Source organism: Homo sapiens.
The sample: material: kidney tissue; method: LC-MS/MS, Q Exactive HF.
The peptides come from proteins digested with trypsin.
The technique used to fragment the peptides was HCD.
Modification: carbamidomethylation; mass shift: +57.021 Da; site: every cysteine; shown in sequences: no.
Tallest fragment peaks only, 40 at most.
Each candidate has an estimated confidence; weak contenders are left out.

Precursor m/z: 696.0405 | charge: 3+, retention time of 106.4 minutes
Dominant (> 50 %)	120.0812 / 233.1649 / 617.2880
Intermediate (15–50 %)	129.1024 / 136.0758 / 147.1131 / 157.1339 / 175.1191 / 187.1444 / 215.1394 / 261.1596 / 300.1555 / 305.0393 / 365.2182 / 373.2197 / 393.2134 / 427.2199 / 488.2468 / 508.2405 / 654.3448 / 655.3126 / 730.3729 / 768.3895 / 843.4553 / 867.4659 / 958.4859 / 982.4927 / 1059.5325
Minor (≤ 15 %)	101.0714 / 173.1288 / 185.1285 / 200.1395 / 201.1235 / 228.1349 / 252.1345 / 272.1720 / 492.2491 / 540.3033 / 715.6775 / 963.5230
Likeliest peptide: IFPSLELNITDLLEDTPR (99%)
Chemical formula: C94H152N22O31 | Calculated mass: 2085.0994 Da | Mass error: +0.1 ppm | Bonds covered: 10 of 17 | Protein: Ubiquitin carboxyl-terminal hydrolase CYLD (CYLD, Q9NQC7) | Location: 769-786 | Neutral mass: 2085.100 Da | Residues the ladder does not order: I1-F2, P3-I9
Peak labels: 120.0812 imm. F, 173.1288 internal SL-CO, 175.1191 y1, 187.1444 internal IT-CO, 200.1395 internal LN-CO, 201.1235 internal SL, 215.1394 internal IT, 228.1349 internal LN, 233.1649 a2, 261.1596 b2, 272.1720 y2, 373.2197 y3, 427.2199 internal PSLE, 488.2468 y4, 540.3033 internal PSLEL, 617.2880 y5, 654.3448 internal PSLELN, 730.3729 y6, 843.4553 y7, 958.4859 y8, 1059.5325 y9